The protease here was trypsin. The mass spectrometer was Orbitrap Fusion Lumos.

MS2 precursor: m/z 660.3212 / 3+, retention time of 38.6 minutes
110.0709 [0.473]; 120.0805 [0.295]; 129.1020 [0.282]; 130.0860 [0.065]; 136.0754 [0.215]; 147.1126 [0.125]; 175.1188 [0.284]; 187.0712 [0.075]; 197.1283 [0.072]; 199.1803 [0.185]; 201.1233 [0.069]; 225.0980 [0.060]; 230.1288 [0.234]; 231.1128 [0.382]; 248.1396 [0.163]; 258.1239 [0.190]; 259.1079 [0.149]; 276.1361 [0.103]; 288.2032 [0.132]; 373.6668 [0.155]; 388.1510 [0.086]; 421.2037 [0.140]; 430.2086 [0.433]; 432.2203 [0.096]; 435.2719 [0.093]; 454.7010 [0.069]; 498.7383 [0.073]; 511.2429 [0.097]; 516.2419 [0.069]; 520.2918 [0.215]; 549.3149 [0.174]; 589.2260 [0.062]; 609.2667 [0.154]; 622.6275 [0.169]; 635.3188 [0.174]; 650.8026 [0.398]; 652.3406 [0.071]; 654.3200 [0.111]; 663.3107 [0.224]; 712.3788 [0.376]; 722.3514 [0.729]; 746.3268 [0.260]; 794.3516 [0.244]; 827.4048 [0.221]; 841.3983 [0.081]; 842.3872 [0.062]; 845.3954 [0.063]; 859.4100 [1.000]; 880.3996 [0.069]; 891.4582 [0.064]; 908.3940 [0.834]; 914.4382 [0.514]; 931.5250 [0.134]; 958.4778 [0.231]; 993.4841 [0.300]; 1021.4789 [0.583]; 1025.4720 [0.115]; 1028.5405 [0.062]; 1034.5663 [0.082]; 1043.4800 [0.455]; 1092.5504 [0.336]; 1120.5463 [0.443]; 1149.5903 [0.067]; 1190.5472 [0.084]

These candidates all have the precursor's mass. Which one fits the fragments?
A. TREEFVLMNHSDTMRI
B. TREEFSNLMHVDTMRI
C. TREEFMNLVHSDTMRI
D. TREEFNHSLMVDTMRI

C, peptide TREEFMNLVHSDTMRI. Matched ions (b and y): 9 for A, 5 for B, 15 for C and 5 for D.

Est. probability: 0.99
Explained peaks: 110.0709 imm. H, 120.0805 imm. F, 225.0980 int HS, 288.2032 y(2), 421.2037 y(7)-H2O++, 430.2086 y(7)++, 454.7010 b(7)++, 511.2429 b(8)++, 516.2419 b(4), 520.2918 y(4), 635.3188 y(5), 654.3200 prec-H2O+++, 663.3107 b(5), 722.3514 y(6), 794.3516 b(6), 841.3983 y(7)-H2O, 842.3872 y(7)-NH3, 859.4100 y(7), 880.3996 a(7), 908.3940 b(7), 958.4778 y(8), 993.4841 a(8), 1021.4789 b(8), 1092.5504 a(9), 1120.5463 b(9)